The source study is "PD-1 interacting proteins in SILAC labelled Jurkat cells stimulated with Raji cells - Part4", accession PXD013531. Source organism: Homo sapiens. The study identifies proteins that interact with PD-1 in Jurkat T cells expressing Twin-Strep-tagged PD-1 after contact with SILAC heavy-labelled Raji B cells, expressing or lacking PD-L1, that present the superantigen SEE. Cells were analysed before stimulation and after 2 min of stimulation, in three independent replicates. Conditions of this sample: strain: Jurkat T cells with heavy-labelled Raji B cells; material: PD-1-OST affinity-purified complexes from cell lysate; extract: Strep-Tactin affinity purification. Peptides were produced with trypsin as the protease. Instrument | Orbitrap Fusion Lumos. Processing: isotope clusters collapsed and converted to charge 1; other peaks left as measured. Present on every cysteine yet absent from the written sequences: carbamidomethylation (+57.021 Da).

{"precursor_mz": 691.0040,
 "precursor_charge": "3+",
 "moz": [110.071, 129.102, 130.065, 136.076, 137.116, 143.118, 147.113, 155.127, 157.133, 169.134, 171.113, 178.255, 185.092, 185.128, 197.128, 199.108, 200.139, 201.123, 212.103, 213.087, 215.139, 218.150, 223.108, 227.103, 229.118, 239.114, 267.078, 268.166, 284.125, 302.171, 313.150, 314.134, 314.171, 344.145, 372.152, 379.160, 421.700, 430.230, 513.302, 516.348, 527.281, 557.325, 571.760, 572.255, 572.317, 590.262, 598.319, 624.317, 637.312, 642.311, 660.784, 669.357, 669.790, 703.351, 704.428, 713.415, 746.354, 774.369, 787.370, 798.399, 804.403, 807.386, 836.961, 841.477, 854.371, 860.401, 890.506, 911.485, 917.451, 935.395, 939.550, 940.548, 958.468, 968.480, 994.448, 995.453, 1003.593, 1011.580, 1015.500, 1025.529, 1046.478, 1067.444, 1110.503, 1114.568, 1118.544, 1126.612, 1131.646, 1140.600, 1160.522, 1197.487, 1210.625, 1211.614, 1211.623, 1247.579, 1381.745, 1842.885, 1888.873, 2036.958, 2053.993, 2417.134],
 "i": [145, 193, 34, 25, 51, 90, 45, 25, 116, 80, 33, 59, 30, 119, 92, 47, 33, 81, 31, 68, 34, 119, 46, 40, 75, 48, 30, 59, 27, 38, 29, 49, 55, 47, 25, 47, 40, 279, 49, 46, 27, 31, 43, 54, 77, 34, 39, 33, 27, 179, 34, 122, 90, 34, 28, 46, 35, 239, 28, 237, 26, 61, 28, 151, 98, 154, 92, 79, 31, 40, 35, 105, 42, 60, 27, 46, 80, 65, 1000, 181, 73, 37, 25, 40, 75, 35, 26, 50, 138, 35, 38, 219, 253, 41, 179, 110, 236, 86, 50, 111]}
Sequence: HTLEQHNWNIEAAVQDR[Label:13C(6)15N(4)]
Confidence: confident, 99%
Mods: a heavy SILAC label on R17 | Elemental formula: C82[13C]6H133N25[15N]4O29 | Calculated monoisotopic mass: 2069.9907 Da | Precursor mass error: -0.2 ppm | Matched intensity: 23% | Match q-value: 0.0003 | Source protein: FAS-associated factor 2 (FAF2, Q96CS3) | Organism: Homo sapiens | Order not fixed by the main ion series: H1-T2, L3-H6, V14-D16
Fragment assignments:
- 110.071: imm(H)
- 185.128: y1
- 239.114: b2
- 314.171: internal IEA
- 421.700: b7-H2O²⁺
- 527.281: y4
- 571.760: b9-H2O²⁺
- 572.255: b9-NH3²⁺
- 598.319: y5
- 637.312: b10²⁺
- 669.357: y6
- 746.354: b6
- 787.370: y13-NH3²⁺
- 798.399: y7
- 860.401: b7
- 911.485: y8
- 958.468: y16-H2O²⁺
- 1025.529: y9
- 1046.478: b8
- 1160.522: b9
- 1211.614: y10